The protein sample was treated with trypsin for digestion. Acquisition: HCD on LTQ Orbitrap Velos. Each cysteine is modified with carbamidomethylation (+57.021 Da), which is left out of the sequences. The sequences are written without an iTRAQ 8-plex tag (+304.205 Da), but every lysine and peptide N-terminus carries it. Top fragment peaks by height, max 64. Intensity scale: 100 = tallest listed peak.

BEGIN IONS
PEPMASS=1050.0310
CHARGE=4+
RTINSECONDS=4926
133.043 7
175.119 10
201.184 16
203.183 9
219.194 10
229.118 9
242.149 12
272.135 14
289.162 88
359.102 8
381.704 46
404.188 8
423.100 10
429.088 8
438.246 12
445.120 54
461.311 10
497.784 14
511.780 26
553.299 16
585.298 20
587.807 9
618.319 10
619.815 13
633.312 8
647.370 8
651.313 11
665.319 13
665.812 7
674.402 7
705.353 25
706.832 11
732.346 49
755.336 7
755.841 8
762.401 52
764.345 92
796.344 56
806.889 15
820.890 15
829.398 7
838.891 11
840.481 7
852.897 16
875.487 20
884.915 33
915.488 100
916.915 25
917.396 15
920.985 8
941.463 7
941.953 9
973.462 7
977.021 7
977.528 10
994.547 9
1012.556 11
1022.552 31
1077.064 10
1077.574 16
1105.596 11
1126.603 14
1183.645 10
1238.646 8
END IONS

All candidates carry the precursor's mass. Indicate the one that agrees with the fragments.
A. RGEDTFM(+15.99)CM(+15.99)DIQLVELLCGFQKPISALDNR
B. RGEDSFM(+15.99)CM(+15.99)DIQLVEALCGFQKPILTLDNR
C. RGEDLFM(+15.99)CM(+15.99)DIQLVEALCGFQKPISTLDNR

C (RGEDLFM(+15.99)CM(+15.99)DIQLVEALCGFQKPISTLDNR).

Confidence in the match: 0.99
Interpreted peaks:
- y1 +R, 175.12
- y2 +N, 289.16
- y3 +D, 404.19
- y5 +TL, 618.32
- y6 +S, 705.35
- y8 +PI, 915.49
- y9^2 +K, 674.40
- y12^2 +GFQ, 840.48
- y14^2 +LC, 977.02
- y15^2 +A, 1012.56
- y16^2 +E, 1077.06
- y17^2 +V, 1126.60
- b1 +R, 461.31
- b3 +GE, 647.37
- b4 +D, 762.40
- b4^2, 381.70
- b5 +L, 875.49
- b5^2, 438.25
- b6 +F, 1022.55
- b6^2, 511.78
- b7^2 +M(+15.99), 585.30
- b8^2 +C, 665.32
- b10^2 +M(+15.99)D, 796.34
- b11^2 +I, 852.90
- b12^2 +Q, 916.92
- b13^2 +L, 973.46
- y2-NH3, 272.14
- y19-NH3^2, 1238.65
- b7-CH4SO, 1105.60
- a6, 994.55
- DL internal, 229.12
- IQ internal, 242.15
- CM(+15.99)D internal, 423.10
- C(cam) immonium, 133.04
- b8^2 M+1, 665.81
- y14^2 M+1, 977.53
- y16^2 M+1, 1077.57